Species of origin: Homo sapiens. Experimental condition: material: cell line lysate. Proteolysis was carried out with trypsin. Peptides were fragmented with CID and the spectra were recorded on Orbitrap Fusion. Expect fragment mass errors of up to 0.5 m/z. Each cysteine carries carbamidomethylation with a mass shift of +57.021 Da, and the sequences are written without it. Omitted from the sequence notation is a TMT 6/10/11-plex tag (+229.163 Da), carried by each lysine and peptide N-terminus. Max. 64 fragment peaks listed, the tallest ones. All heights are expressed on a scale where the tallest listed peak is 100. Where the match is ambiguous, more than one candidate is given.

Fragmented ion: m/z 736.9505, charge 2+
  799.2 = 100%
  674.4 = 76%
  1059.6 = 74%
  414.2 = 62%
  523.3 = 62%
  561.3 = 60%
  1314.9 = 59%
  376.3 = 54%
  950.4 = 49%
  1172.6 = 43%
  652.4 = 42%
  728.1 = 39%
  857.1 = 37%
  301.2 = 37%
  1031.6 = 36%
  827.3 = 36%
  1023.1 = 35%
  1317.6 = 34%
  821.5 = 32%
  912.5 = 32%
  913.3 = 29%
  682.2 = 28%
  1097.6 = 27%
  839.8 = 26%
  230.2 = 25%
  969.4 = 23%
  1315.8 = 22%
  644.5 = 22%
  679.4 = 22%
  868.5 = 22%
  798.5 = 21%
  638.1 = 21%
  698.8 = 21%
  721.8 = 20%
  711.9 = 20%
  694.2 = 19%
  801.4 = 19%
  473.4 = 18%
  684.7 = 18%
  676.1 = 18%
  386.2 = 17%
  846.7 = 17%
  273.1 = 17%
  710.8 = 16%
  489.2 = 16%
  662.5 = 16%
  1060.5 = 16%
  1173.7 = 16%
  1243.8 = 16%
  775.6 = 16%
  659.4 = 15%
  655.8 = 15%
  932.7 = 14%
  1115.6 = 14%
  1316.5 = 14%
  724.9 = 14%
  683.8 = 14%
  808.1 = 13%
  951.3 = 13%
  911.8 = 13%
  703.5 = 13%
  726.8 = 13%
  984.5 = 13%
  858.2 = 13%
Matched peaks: 376.3 y1, 523.3 y2, 652.4 y3, 799.2 y4, 912.5 y5, 1059.6 y6, 1172.6 y7, 301.2 b1, 414.2 b2, 561.3 b3, 674.4 b4, 821.5 b5, 950.4 b6, 1097.6 b7, 386.2 a2, 728.1 precursor-H2O²⁺, 951.3 b6+i, 1060.5 y6+i, 1173.7 y7+i
Best match: AIFLFEFK
ID confidence: near certain, 99%
Modifications: only the fixed ones; Precursor error: +1.3 ppm; Matched intensity: 48%; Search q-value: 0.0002; Organism: Homo sapiens; Measured neutral mass: 1471.886 Da; Residues the ladder does not order: none